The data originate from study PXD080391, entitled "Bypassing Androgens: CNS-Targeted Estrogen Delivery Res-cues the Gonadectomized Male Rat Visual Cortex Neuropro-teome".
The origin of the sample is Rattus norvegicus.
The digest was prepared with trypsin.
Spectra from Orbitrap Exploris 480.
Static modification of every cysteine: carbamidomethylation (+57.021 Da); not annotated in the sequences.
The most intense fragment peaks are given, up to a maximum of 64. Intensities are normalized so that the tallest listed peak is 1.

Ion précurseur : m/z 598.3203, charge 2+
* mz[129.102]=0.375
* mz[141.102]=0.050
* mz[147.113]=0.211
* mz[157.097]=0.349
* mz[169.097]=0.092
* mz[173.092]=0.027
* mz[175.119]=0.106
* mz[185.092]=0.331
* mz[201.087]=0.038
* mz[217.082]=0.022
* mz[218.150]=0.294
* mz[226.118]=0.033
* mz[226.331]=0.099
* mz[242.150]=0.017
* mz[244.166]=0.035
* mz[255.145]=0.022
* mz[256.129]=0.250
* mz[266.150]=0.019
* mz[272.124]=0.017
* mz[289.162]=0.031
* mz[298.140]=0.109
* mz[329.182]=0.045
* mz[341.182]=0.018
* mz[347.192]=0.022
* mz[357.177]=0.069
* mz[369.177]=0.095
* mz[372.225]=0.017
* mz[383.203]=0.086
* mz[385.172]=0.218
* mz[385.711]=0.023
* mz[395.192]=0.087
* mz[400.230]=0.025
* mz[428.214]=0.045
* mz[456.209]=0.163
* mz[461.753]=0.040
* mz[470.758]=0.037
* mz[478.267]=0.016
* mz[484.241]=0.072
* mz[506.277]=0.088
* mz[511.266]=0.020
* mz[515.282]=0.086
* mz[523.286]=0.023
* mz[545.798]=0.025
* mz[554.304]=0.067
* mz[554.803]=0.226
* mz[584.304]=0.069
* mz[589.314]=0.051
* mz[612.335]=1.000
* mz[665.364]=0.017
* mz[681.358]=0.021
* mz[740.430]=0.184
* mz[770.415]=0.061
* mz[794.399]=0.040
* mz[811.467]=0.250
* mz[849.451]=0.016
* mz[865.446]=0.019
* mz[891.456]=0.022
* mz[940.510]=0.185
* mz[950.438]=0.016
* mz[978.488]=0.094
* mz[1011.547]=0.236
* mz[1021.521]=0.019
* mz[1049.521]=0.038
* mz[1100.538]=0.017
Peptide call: SPAEAKPPAEAK
Chance of being right: 99%
Not ruled out: none found
PTMs: none; Error: +1.3 ppm; Matched intensity: 86%; Cleavages seen: 10 of 11
Fragment annotation: y6 = 612.335 | y1-H2O = 129.102 | a2 = 157.097 | b2 = 185.092 | y2 = 218.150 | b3 = 256.129 | y8 = 811.467 | y10 = 1011.547 | y11++ = 554.803 | b4 = 385.172 | y1 = 147.113 | y9 = 940.510 | y7 = 740.430 | b5 = 456.209 | PAE internal = 298.140 | PAEA internal = 369.177 | b10 = 978.488 | PA internal = 169.097 | y10++ = 506.277 | PPAE internal = 395.192 | y5 = 515.282 | b6 = 584.304 | a4 = 357.177 | prec-H2O++ = 589.314 | PA-CO internal = 141.102 | y3-H2O = 329.182 | a5 = 428.214 | y9-H2O++ = 461.753 | b11 = 1049.521 | AE internal = 201.087 | y9++ = 470.758 | AE-CO internal = 173.092 | y11-H2O++ = 545.798 | y3 = 347.192 | b7 = 681.358 | PPA internal = 266.150 | b7++ = 341.182 | AEA internal = 272.124 | b9 = 849.451